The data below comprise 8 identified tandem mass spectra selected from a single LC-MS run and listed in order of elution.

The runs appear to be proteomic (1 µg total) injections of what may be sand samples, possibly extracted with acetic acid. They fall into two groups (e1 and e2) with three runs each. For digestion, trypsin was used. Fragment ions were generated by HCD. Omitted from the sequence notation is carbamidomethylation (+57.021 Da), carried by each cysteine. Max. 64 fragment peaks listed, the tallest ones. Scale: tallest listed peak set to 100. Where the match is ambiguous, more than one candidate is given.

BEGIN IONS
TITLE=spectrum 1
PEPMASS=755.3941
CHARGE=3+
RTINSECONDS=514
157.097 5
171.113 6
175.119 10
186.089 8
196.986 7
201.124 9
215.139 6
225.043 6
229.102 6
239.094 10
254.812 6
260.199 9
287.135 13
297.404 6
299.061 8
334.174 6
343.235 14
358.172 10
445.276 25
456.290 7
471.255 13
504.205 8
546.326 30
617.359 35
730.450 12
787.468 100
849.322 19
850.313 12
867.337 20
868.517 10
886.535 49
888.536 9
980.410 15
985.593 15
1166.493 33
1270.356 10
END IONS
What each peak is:
  157.097 VG internal
  171.113 GL internal
  186.089 GQ internal
  260.199 y2
  287.135 TGQ internal
  358.172 ATGQ internal
  445.276 y4
  546.326 y5
  617.359 y6
  730.450 y7
  787.468 y8
  849.322 b8-H2O
  867.337 b8
  868.517 y9-H2O
  886.535 y9
  980.410 b9
  985.593 y10
  1166.493 b11
Ranked matches:
  SGETEDTFIADLVVGLATGQIK | 0.99
Modifications: none
Chemical formula: C99H162N24O36
Bonds covered: 11 of 21
Precursor neutral mass: 2263.160 Da

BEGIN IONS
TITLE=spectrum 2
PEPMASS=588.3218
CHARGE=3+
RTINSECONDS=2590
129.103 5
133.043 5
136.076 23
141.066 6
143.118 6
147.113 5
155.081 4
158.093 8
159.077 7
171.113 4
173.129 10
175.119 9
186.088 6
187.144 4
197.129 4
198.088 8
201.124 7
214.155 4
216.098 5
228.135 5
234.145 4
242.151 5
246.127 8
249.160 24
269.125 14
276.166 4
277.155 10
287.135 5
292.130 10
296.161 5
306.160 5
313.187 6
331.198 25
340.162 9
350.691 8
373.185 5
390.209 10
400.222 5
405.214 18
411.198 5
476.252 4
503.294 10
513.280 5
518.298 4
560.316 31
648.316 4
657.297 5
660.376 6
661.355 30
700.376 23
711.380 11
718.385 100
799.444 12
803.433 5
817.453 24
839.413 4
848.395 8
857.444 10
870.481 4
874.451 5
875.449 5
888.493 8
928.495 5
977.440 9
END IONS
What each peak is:
  136.076 Imm-Y
  141.066 GT-H2O internal
  143.118 AV-CO internal
  158.093 y1-NH3
  159.077 GT internal
  171.113 AV internal
  175.119 y1
  186.088 AGG internal
  198.088 NT-H2O internal
  214.155 QL-CO internal
  216.098 NT internal
  228.135 LN internal
  242.151 QL internal
  249.160 a2
  276.166 y2
  277.155 b2
  287.135 AGGT internal
  292.130 YQ internal
  313.187 QLA internal
  350.691 y7-H2O++
  373.185 y3-NH3
  390.209 y3
  400.222 y8-H2O++
  405.214 b3
  476.252 YQLA internal
  503.294 y4
  518.298 b4
  560.316 y5
  660.376 b6
  718.385 y7
  799.444 y8-H2O
  817.453 y8
  870.481 y9-H2O
  888.493 y9
  928.495 b10-H2O
Ranked matches:
  LYQLAAGGTAVGTGLNTR | 0.99
Modifications: none
Chemical formula: C76H127N23O25
Bonds covered: 12 of 17
Precursor neutral mass: 1761.944 Da

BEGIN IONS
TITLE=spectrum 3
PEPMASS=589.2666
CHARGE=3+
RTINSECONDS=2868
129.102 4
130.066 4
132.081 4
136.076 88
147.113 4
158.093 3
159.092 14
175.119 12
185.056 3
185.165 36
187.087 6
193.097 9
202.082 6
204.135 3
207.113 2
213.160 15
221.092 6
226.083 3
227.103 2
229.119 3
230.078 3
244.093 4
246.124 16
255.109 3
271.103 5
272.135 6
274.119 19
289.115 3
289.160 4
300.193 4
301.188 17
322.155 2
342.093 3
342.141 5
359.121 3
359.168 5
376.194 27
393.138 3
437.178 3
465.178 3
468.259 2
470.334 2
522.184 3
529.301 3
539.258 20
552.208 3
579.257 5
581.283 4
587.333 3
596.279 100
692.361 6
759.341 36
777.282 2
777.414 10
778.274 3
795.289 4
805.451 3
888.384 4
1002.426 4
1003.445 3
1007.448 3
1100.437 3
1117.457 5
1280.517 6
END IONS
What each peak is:
  136.076 Imm-Y
  158.093 y1-NH3
  159.092 Imm-W
  175.119 y1
  185.165 a2
  193.097 YG-CO internal
  202.082 SN internal
  213.160 b2
  221.092 YG internal
  226.083 NE-H2O internal
  230.078 DN internal
  244.093 NE internal
  246.124 SW-CO internal
  272.135 y2-NH3
  274.119 SW internal
  289.160 y2
  300.193 b3
  359.121 DNE internal
  359.168 y3-NH3
  376.194 y3
  393.138 YDN internal
  465.178 WYD internal
  468.259 b4-H2O
  522.184 YDNE internal
  539.258 y4
  552.208 SWYD internal
  579.257 y5-NH3
  596.279 y5
  759.341 y6
  888.384 y7
  1002.426 y8
  1007.448 b8
  1100.437 y9-NH3
  1117.457 y9
  1280.517 y10
Ranked matches:
  LVSWYDNEYGYSNR | 0.99
Modifications: none
Chemical formula: C80H108N20O26
Bonds covered: 12 of 13
Precursor neutral mass: 1764.778 Da

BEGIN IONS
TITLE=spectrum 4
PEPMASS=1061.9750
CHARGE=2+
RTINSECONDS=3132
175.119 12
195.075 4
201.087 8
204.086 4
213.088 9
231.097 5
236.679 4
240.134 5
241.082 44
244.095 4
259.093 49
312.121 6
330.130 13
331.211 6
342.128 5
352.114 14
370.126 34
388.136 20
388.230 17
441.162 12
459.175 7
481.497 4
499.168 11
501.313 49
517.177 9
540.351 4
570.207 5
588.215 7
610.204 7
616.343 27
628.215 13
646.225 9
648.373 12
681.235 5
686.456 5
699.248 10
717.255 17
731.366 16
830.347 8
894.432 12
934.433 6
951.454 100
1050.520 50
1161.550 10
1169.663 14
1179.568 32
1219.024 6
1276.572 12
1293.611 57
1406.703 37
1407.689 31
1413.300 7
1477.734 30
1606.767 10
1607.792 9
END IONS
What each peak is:
  175.119 y1
  201.087 EA internal
  231.097 a2
  241.082 b2-H2O
  244.095 NE internal
  259.093 b2
  312.121 EEA-H2O internal
  330.130 EEA internal
  331.211 y3
  370.126 b3-H2O
  388.136 b3
  388.230 y4
  459.175 EEEA internal
  499.168 b4-H2O
  501.313 y5
  517.177 b4
  616.343 y6
  628.215 b5-H2O
  646.225 b5
  699.248 b6-H2O
  717.255 b6
  731.366 y7
  830.347 b7
  894.432 y8
  934.433 y9-NH3
  951.454 y9
  1050.520 y10
  1161.550 y11-H2O
  1179.568 y11
  1276.572 y12-NH3
  1293.611 y12
  1406.703 y13
  1477.734 y14
  1606.767 y15
Ranked matches:
  EEEEEALNEVGYDDLGGVR | 0.99
Modifications: none
Chemical formula: C88H135N23O38
Bonds covered: 16 of 18
Precursor neutral mass: 2121.935 Da

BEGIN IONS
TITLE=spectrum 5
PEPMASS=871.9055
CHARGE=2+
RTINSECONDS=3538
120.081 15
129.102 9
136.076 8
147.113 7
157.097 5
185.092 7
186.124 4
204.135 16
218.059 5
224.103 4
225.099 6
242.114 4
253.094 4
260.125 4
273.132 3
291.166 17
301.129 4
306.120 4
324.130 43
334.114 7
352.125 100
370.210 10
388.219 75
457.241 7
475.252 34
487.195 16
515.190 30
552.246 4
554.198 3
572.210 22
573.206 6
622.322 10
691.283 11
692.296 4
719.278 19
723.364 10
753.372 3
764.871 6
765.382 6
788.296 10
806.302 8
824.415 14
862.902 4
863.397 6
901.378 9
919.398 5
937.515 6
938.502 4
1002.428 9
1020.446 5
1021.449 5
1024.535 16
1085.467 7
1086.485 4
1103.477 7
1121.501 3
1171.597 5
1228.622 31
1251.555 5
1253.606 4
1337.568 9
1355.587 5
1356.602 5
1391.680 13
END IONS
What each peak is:
  120.081 Imm-F
  129.102 y1-H2O
  136.076 Imm-Y
  147.113 y1
  157.097 SP-CO internal
  185.092 SP internal
  186.124 y2-H2O
  204.135 y2
  224.103 PSG-H2O internal
  225.099 DH-CO internal
  242.114 PSG internal
  253.094 DH internal
  273.132 HY-CO internal
  291.166 y3
  301.129 HY internal
  324.130 a3
  334.114 b3-H2O
  352.125 b3
  370.210 y4-H2O
  388.219 y4
  457.241 y5-H2O
  475.252 y5
  487.195 a4
  515.190 b4
  552.246 b10-H2O++
  554.198 b5-H2O
  572.210 b5
  622.322 y6
  691.283 a6
  719.278 b6
  723.364 y7
  764.871 y14++
  788.296 b7-H2O
  806.302 b7
  824.415 y8
  862.902 parent-H2O++
  863.397 parent-NH3++
  901.378 b8-H2O
  919.398 b8
  937.515 y9
  1002.428 b9-H2O
  1020.446 b9
  1021.449 b9 isotope
  1024.535 y10
  1103.477 b10-H2O
  1121.501 b10
  1171.597 y11
  1228.622 y12
  1337.568 b12-H2O
  1355.587 b12
  1356.602 b12 isotope
  1391.680 y13
Ranked matches:
  [+42.0106]-GDHYGFSLTTFSPSGK | 0.99
Modifications: acetylation on the N-terminus
Chemical formula: C79H111N19O26
Bonds covered: 14 of 15
Precursor neutral mass: 1741.796 Da

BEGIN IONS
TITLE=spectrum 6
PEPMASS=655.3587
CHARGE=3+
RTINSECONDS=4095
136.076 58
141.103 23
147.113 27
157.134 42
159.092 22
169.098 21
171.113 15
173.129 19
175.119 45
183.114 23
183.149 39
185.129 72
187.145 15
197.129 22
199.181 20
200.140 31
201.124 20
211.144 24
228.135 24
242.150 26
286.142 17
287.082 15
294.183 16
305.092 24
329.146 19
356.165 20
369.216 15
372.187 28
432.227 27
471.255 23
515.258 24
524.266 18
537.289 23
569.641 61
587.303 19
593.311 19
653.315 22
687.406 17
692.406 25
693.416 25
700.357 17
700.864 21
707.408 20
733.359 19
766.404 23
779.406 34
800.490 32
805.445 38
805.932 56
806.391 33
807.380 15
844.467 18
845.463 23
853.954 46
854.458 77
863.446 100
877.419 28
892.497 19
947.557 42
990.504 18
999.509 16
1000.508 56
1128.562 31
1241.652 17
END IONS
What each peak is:
  147.113 y1
  372.187 b4
  471.255 b5
  687.406 y6
  800.490 y7
  947.557 y8
Ranked matches:
  ATQAVMTNSLFLDNVVLK | 0.90
Modifications: none
Chemical formula: C87H146N22O27S
Bonds covered: 6 of 17
Precursor neutral mass: 1963.054 Da

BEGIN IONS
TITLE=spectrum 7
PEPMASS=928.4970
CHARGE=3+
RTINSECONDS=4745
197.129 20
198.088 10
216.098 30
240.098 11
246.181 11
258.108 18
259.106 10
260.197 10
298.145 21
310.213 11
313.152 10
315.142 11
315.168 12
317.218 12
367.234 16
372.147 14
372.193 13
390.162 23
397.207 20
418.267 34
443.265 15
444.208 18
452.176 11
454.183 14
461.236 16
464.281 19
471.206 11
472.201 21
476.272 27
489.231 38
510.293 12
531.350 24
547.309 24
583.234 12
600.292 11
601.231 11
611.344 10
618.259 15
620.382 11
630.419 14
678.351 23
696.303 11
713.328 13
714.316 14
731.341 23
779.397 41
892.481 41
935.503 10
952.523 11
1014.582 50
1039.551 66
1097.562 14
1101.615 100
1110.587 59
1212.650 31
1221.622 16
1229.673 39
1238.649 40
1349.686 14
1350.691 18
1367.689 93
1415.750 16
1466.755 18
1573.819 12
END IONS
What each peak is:
  246.181 y2
  259.106 SNG internal
  310.213 PVI internal
  315.168 b3
  317.218 y3
  367.234 PVIG internal
  372.193 b4
  397.207 PAEV internal
  418.267 y4
  464.281 y9++
  510.293 PAEVI internal
  531.350 y5
  600.292 b6
  611.344 PAEVIT internal
  630.419 y6
  713.328 b7-H2O
  714.316 b7-NH3
  731.341 b7
  1014.582 y10
  1097.562 b11
  1101.615 y11
  1212.650 y12-NH3
  1229.673 y12
  1415.750 y13
  1573.819 y15
Ranked matches:
  LSNGVEMPVIGLGTWQSSPAEVITAVK | 0.99
Modifications: none
Chemical formula: C124H203N31O39S
Bonds covered: 16 of 26
Precursor neutral mass: 2782.469 Da

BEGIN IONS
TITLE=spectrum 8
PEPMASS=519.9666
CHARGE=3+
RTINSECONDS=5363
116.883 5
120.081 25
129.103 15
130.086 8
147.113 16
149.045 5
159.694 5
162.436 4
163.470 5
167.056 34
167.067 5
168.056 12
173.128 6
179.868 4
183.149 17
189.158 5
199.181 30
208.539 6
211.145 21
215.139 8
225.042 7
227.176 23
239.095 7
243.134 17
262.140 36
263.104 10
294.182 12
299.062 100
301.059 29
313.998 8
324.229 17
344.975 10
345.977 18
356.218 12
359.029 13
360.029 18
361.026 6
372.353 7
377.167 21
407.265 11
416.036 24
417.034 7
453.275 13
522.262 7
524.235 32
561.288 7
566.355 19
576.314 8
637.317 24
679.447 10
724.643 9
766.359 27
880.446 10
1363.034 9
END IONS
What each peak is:
  120.081 Imm-F
  129.103 y1-H2O
  130.086 y1-NH3
  147.113 y1
  199.181 a2
  227.176 b2
  262.140 y2
  324.229 PIL internal
  356.218 b3
  377.167 y3
  453.275 b4
  524.235 y4
  566.355 b5
  637.317 y5
  679.447 b6
  766.359 y6
Ranked matches:
  LIEPILIELFDDK | 0.99
Modifications: none
Chemical formula: C74H120N14O22
Bonds covered: 11 of 12
Precursor neutral mass: 1556.878 Da